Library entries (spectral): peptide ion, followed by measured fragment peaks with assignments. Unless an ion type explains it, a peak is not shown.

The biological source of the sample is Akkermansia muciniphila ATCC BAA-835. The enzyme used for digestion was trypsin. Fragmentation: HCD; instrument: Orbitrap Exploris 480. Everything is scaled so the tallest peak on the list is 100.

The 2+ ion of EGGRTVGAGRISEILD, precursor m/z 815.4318
1366.707 | 5% = b14-NH3
1253.623 | 8% = b13-NH3
1230.669 | 9% = y12
1129.620 | 5% = y11
1037.544 | 3% = b11-NH3
1030.552 | 9% = y10
924.463 | 4% = b10-NH3
923.483 | 3% = b10-H2O
806.425 | 100% = prec-H2O²⁺
750.910 | 46% = y15²⁺
748.912 | 53% = b15²⁺
722.392 | 3% = y14²⁺
692.372 | 13% = b14²⁺
683.858 | 4% = b14-NH3²⁺
635.828 | 18% = b13²⁺
627.314 | 8% = b13-NH3²⁺
471.250 | 6% = b10²⁺
400.194 | 7% = b4
247.129 | 5% = y2
Estimated confidence: firm, 99%

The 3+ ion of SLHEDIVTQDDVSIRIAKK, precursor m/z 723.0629
1144.665 | 14% = y10
984.030 | 21% = y17²⁺
915.498 | 42% = y16²⁺
850.977 | 24% = y15²⁺
815.547 | 23% = y7
794.404 | 23% = b7
793.469 | 12% = y14²⁺
736.926 | 15% = y13²⁺
717.057 | 13% = prec-H2O³⁺
695.334 | 31% = b6
687.389 | 17% = y12²⁺
656.357 | 100% = y17³⁺
582.251 | 18% = b5
515.325 | 12% = y9²⁺
467.225 | 14% = b4
457.810 | 15% = y8²⁺
338.182 | 31% = b3
275.208 | 13% = y2
173.128 | 16% = a2
147.113 | 32% = y1
130.086 | 21% = y1-NH3
129.102 | 53% = y1-H2O
110.071 | 34% = imm H
Estimated confidence: firm, 99%

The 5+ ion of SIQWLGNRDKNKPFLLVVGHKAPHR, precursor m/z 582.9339
802.443 | 9% = y7
799.468 | 15% = y21³⁺
761.769 | 14% = y20³⁺
735.938 | 33% = y13²⁺
614.375 | 9% = y16³⁺
613.876 | 7% = y11²⁺
608.362 | 12% = y5
557.335 | 8% = y10²⁺
490.960 | 9% = y13³⁺
480.268 | 18% = y4
409.231 | 16% = y3
201.123 | 16% = b2
175.118 | 8% = y1
173.128 | 100% = a2
110.071 | 8% = imm H
101.071 | 11% = imm Q
Estimated confidence: firm, 99%